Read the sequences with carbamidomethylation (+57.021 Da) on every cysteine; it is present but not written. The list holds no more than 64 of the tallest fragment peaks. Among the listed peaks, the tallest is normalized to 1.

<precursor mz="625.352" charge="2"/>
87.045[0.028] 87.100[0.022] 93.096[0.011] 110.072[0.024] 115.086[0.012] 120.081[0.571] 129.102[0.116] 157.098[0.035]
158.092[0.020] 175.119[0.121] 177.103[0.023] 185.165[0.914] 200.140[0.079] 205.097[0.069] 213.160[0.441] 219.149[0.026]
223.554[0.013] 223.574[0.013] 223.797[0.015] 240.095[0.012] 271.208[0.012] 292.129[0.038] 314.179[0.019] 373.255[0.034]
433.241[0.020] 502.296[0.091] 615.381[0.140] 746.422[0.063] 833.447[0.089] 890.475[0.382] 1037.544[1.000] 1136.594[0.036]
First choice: IVFGSMIEVVR
Chance of being right: 99%
Molecular formula: C57H96N14O15S
Calculated monoisotopic mass: 1248.6900 Da
Share of listed intensity explained: 89%
Backbone bonds with an ion: 8 of 10
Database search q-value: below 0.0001
Order not shown by the fragments: I1-V2
Ion assignments: F immonium = 120.081, y1-NH3 = 158.092, y1 = 175.119, FG-CO internal = 177.103, a2 = 185.165, FG internal = 205.097, b2 = 213.160, FGS internal = 292.129, y3 = 373.255, y4 = 502.296, y5 = 615.381, y6 = 746.422, y7 = 833.447, y8 = 890.475, y9 = 1037.544

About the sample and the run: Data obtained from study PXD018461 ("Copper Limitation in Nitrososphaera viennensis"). Species of origin: Nitrososphaera viennensis EN76. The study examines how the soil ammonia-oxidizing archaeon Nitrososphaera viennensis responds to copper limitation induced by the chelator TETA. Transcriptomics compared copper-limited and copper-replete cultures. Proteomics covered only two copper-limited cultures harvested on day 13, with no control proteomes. Biomass filtered, bead-beating lysis, TRIzol protein extraction, methanol/acetone wash, in-solution Lys-C/trypsin digestion, desalting; 0.5 µg peptides on EASY-Spray C18, label-free DDA HCD on Q Exactive Plus. Sample conditions: strain: EN76; material: cells; treatment: copper limitation (TETA chelator); time: 13 days; extract: TRIzol protein extract. The protein sample was treated with trypsin for digestion. MS/MS acquired on Q Exactive Plus. Fragment peaks have been charge-reduced to 1+ wherever their charge could be determined.